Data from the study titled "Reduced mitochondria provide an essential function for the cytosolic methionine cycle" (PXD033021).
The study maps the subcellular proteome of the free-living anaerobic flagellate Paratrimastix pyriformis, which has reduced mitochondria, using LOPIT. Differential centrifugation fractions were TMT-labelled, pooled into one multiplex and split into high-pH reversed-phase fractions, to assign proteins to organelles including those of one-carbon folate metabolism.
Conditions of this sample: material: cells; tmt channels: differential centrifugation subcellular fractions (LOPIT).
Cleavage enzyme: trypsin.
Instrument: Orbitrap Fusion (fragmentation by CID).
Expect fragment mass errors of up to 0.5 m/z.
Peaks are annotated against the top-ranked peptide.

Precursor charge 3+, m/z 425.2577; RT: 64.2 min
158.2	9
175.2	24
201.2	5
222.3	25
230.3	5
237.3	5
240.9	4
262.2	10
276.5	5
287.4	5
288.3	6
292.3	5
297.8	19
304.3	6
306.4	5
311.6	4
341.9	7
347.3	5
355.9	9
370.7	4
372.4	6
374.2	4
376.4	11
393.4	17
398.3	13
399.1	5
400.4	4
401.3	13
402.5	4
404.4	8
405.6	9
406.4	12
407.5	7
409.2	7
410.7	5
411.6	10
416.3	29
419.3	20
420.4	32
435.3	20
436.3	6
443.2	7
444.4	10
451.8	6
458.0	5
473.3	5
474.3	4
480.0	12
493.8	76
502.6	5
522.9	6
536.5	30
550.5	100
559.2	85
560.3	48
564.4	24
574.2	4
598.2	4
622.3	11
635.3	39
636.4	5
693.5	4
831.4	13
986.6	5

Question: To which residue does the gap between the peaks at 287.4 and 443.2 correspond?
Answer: The observed gap, 155.8, agrees with the residue mass of arginine (R), 156.1.

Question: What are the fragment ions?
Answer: 175.2 y(1), 288.3 y(2), 435.3 y(3), 564.4 y(4), 635.3 y(5), 831.4 y(7), 416.3 y(7)++, 287.4 b(1), 443.2 b(2), 222.3 b(2)++, 355.9 b(5)++, 420.4 b(6)++, 986.6 b(7), 493.8 b(7)++, 550.5 b(8)++, 158.2 y(1)-NH3, 419.3 parent-H2O+++, 436.3 y(3) iso1, 636.4 y(5) iso1

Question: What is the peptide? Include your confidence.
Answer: [TMT6plex]-GRPVAEFLR
Conf.: near certain
Alternatives: n/a

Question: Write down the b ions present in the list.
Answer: b1, b2, b5, b6, b7 and b8.

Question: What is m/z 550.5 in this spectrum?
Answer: The annotation at m/z 550.5 is b(8)++, which stands for the first 8 residues (GRPVAEFL), charge 2+.

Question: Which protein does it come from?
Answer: ORC1/DEAH AAA+ ATPase domain-containing protein (PAPYR_6595, A0ABQ8UJA0), residues 232 to 240.